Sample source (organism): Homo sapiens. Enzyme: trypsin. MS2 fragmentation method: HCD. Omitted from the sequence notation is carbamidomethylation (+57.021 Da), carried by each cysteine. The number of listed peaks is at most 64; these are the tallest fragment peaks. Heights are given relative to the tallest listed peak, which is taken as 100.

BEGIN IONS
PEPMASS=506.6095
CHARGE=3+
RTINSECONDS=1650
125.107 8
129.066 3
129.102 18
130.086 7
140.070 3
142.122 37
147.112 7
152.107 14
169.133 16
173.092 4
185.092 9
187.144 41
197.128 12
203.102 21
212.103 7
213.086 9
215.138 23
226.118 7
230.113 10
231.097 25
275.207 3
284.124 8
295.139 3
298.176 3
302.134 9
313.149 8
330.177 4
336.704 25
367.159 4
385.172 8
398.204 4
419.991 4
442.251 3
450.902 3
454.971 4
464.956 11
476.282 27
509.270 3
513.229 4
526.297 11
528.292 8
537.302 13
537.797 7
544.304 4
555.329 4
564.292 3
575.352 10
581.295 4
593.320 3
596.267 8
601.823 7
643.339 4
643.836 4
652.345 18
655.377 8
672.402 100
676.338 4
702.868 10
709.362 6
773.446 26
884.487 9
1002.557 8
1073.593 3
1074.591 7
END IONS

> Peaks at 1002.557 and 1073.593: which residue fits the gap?
The peaks are 71.036 apart, matching alanine (A) with residue mass 71.037.

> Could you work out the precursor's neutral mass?
1516.807 Da, found by subtracting 1.00728 from the m/z and multiplying the difference by 3.

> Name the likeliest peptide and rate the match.
LTTEATQTPVSNKK
P(correct): 0.99

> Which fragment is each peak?
y1-H2O 129.102
y1-NH3 130.086
y1 147.112
internal AT 173.092
internal TT-H2O 185.092
a2 187.144
b2-H2O 197.128
internal TT 203.102
internal TQ-H2O 212.103
internal TE-H2O 213.086
b2 215.138
internal TQ 230.113
internal TE 231.097
y2 275.207
internal TEA-H2O 284.124
b3-H2O 298.176
internal TEA 302.134
internal SNK 330.177
y6++ 336.704
internal PVSN 398.204
y8-H2O++ 442.251
y4 476.282
internal PVSNK 526.297
y10-H2O++ 528.292
y10++ 537.302
y5 575.352
y11++ 601.823
y12-H2O++ 643.339
y12-NH3++ 643.836
y12++ 652.345
y6-NH3 655.377
y6 672.402
y13++ 702.868
y7 773.446
y8-NH3 884.487
y9 1002.557
y10 1073.593

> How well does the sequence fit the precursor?
Since the calculated m/z is 506.6105, the error works out to -2.0 ppm.

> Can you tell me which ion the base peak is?
m/z 672.402 is labelled y6, which refers to the last 6 residues (PVSNKK), charge 1+.